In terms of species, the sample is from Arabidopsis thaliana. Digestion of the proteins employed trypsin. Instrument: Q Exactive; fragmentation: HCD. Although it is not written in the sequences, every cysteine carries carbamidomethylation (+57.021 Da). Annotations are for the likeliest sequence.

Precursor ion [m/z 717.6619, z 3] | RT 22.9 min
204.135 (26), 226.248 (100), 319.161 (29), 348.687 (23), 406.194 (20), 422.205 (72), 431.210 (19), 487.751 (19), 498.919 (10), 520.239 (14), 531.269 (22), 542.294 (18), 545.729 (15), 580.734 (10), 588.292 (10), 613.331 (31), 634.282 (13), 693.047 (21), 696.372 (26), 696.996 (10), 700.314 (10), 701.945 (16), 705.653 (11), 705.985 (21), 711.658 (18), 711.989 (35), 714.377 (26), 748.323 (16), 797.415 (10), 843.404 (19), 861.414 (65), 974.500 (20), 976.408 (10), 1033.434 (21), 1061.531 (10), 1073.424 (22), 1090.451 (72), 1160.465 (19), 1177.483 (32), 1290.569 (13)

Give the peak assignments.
{"y2": 204.135, "y3": 319.161, "b8-H2O 2+": 348.687, "y4": 406.194, "b9-H2O 2+": 422.205, "b9 2+": 431.210, "b10 2+": 487.751, "y5": 520.239, "b11 2+": 531.269, "b6": 542.294, "y11 2+": 545.729, "y12-NH3 2+": 580.734, "b13 2+": 588.292, "b7": 613.331, "y6": 634.282, "b8-H2O": 696.372, "parent-H2O 3+": 711.658, "parent-NH3 3+": 711.989, "b8": 714.377, "y7": 748.323, "b9-CH4SO": 797.415, "b9-H2O": 843.404, "b9": 861.414, "b10": 974.500, "y9": 976.408, "y10": 1033.434, "b11": 1061.531, "y11-NH3": 1073.424, "y11": 1090.451, "y12-NH3": 1160.465, "y12": 1177.483, "y13": 1290.569}

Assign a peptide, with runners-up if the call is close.
KAAEAAATM[+15.9949]LSGGNNNNNSN[+0.9840]GK, 0.98

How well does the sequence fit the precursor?
The error is -0.9 ppm relative to the theoretical m/z of 717.6626.